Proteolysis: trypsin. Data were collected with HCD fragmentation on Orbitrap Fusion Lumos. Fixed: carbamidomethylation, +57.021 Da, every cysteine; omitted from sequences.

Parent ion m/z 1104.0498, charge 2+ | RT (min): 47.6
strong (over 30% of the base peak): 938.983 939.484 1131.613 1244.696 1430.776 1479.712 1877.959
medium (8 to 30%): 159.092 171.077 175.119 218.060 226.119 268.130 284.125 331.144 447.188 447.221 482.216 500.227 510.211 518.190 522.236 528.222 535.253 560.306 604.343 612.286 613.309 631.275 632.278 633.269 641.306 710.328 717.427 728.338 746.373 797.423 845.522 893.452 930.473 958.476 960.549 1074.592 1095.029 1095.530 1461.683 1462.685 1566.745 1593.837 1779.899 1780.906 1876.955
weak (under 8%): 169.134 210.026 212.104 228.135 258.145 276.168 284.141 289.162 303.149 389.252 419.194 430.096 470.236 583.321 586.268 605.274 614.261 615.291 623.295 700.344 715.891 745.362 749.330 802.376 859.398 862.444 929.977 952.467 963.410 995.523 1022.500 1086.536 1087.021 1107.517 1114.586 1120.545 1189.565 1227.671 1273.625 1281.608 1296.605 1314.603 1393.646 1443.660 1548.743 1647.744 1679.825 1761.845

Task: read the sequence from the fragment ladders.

Taking the precursor at m/z 1104.0498 with its charge of 2+, we get a neutral mass of 2206.085 Da.

Reading from the C-terminal end, the y series starts at water plus a proton (19.018):
y1 175.119: +156.101 = R
y2 276.168: +101.049 = T
y3 389.252: +113.084 = L/I
y5 604.343: +215.091 = possibly N + T, or Q + S (order not shown)
y6 717.427: +113.084 = L/I
y7 845.522: +128.095 = K
y8 960.549: +115.027 = D
y9 1074.592: +114.043 = N
y10 1131.613: +57.021 = G
y11 1244.696: +113.083 = L/I
y12 1430.776: +186.080 = W
y13 1593.837: +163.061 = Y
y ion 1779.899: +186.062 = possibly W, or A + D, or E + G (order not shown)
y ion 1876.955: +97.056 = P
Difference between MH+ and the last y ion: 330.14 = a gap, left open

Take a proton (1.007) as the start and read the b series from the N-terminus:
b2 218.060: +217.053 = possibly C(+57.02) + G (order not shown)
b3 331.144: +113.084 = L/I
b ion 614.261: +283.117 = possibly P + W (order not shown)
b ion 963.410: +349.149 = possibly W + Y (order not shown)

What the steps support is <217.053>LP<186.062>YWLGNDKL<215.091>LTR; they leave the rest open. L is written for L/I.

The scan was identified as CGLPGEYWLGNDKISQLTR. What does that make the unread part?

Gap 217.053 -> C(+57.02)G (217.052)
Gap 186.062 -> GE (186.064)
Gap 215.091 -> SQ (215.091)
Calculated mass 2206.084 Da; observed 2206.085 Da.

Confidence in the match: 99%
Annotation: 939.484 y(16)^2+ isotope, 1131.613 y(10), 938.983 y(16)^2+, 1244.696 y(11), 1877.959 y(16) isotope, 1430.776 y(12), 1876.955 y(16), 218.060 b(2), 845.522 y(7), 331.144 b(3), 1095.530 parent-NH3^2+, 1593.837 y(13), 604.343 y(5), 284.125 internal PGE, 447.188 internal PGEY, 930.473 y(16)-NH3^2+, 175.119 y(1), 1780.906 y(15) isotope, 159.092 Imm-W, 1074.592 y(9), 717.427 y(6), 633.269 internal PGEYW, 1779.899 y(15), 797.423 y(13)^2+, 960.549 y(8), 586.268 a(6), 614.261 b(6), 1114.586 y(10)-NH3, 963.410 b(8), 929.977 y(16)-H2O^2+, 802.376 b(14)^2+, 303.149 a(3), 389.252 y(3), 995.523 y(17)^2+, 276.168 y(2), 715.891 y(12)^2+, 1227.671 y(11)-NH3